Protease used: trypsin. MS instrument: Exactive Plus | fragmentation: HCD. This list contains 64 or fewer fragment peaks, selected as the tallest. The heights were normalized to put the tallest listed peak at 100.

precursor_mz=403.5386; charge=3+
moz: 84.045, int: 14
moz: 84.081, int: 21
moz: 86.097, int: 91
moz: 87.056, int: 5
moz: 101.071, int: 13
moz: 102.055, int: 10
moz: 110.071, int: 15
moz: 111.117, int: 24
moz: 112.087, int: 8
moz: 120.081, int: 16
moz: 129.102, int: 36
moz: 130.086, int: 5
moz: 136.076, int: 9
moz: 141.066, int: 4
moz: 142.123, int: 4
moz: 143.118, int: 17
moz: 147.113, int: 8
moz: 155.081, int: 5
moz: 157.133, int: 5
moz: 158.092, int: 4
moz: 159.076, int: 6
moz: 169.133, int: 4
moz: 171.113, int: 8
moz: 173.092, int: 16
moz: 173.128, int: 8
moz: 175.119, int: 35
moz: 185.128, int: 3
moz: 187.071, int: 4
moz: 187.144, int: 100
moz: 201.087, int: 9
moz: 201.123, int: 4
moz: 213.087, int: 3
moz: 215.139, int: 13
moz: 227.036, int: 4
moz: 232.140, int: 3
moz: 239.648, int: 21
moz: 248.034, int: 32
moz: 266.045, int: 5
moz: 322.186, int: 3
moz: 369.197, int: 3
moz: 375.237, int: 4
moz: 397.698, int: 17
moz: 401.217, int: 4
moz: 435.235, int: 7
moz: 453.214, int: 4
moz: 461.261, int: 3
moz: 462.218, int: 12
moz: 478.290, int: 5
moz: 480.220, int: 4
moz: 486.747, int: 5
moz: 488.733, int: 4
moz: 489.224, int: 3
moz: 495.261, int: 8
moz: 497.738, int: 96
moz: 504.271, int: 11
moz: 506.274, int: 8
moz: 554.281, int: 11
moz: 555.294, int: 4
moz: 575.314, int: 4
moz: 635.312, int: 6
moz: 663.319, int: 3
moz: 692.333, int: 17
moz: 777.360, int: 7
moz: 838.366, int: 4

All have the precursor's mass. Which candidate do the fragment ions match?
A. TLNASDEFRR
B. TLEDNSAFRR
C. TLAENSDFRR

C

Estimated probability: 99%
Explained peaks: [(84.045, "imm(E-H2O)"), (86.097, "imm(L/I)"), (87.056, "imm(N)"), (102.055, "imm(E)"), (112.087, "imm(R-NH3)"), (120.081, "imm(F)"), (157.133, "internal-LA-CO"), (158.092, "y1-NH3"), (173.092, "internal-AE-CO"), (175.119, "y1"), (185.128, "internal-LA"), (187.144, "a2"), (201.087, "internal-AE"), (215.139, "b2"), (239.648, "y3^2+"), (397.698, "y6^2+"), (453.214, "y7-H2O^2+"), (461.261, "y3-NH3"), (462.218, "y7^2+"), (478.290, "y3"), (488.733, "y8-H2O^2+"), (489.224, "y8-NH3^2+"), (497.738, "y8^2+"), (554.281, "y9^2+"), (663.319, "y5-NH3"), (777.360, "y6-NH3")]